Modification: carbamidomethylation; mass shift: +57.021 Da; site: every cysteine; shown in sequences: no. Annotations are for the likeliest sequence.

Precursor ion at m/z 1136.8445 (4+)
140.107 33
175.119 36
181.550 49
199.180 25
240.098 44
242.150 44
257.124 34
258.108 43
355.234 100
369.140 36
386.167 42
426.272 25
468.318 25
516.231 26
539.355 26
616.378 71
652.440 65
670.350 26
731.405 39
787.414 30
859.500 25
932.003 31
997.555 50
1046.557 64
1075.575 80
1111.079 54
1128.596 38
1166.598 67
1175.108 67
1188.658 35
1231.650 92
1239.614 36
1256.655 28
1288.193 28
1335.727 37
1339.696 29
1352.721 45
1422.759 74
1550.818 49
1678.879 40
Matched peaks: y1 at 175.12; a2 at 199.18; QE-18 internal at 240.10; LQ internal at 242.15; QQ internal at 257.12; QE internal at 258.11; b3 at 355.23; QQE internal at 386.17; QLK[Propionyl] internal at 426.27; b4 at 468.32; LQLK[Propionyl] internal at 539.36; y5 at 616.38; b5 at 652.44; b11-18^2+ at 670.35; y6 at 731.41; y7 at 859.50; y16^2+ at 932.00; b8 at 997.56; y18^2+ at 1046.56; y9 at 1075.58; y19^2+ at 1111.08; b9 at 1128.60; y20-17^2+ at 1166.60; y20^2+ at 1175.11; y10 at 1188.66; y21^2+ at 1231.65; b10 at 1256.66; y22^2+ at 1288.19; y11 at 1335.73; b11-18 at 1339.70; y12 at 1422.76; y13 at 1550.82; y14 at 1678.88
Candidates:
1) LLQLK[Propionyl]SEEMQTVQQEQLLQETQALQQSFLSEKDSLLQR (85%)
PTMs: propionylation on K5
Mass error: +0.2 ppm
Bond coverage: 22 of 37
Protein: Plectin (PLEC, Q15149)
Species: Homo sapiens
Precursor neutral mass: 4543.349 Da
Order not shown by the fragments: L1-Q3, S6-E8, T11-Q16, T21-Q22, A23-L24, S30-E31, S34-Q37

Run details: The study covers Escherichia coli and Homo sapiens. Conditions of this sample: strain: A549; material: cells; treatment: 4% formaldehyde fixation; dose: 1 mM labeling reagent; time: 30 min labeling; medium: Ham's F-12K with 10% FBS. The sample was digested using trypsin. Acquisition details: instrument Orbitrap Eclipse, fragmentation HCD.